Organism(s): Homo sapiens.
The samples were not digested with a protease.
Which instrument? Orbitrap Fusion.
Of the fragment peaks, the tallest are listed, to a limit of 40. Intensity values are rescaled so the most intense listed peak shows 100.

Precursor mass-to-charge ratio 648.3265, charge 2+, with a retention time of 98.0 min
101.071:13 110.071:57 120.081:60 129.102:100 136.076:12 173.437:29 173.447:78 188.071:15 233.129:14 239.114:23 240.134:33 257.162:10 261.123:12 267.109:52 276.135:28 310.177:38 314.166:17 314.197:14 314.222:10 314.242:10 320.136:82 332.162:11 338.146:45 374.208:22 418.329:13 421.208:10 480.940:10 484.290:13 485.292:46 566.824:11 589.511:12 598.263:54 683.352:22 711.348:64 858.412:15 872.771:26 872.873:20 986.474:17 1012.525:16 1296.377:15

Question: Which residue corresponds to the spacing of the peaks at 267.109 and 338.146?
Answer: The distance between the peaks is 71.037, which fits the residue mass of alanine (A), 71.037.

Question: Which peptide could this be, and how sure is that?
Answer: HEAPYLFQKY
Reliability: 0.99

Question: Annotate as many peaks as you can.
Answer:
310.18: y2
267.11: b2
338.15: b3
598.26: b5
711.35: b6
858.41: b7
986.47: b8
421.21: y3-NH3
320.14: b3-H2O
239.11: a2
683.35: a6
233.13: internal-PY-CO
257.16: internal-QK
261.12: internal-PY
276.14: internal-FQ
332.16: internal-APY
374.21: internal-PYL
101.07: imm Q
110.07: imm H
120.08: imm F
136.08: imm Y

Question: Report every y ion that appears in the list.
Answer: y2.

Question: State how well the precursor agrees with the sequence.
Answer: The calculated m/z is 648.3246, so the error is +2.9 ppm.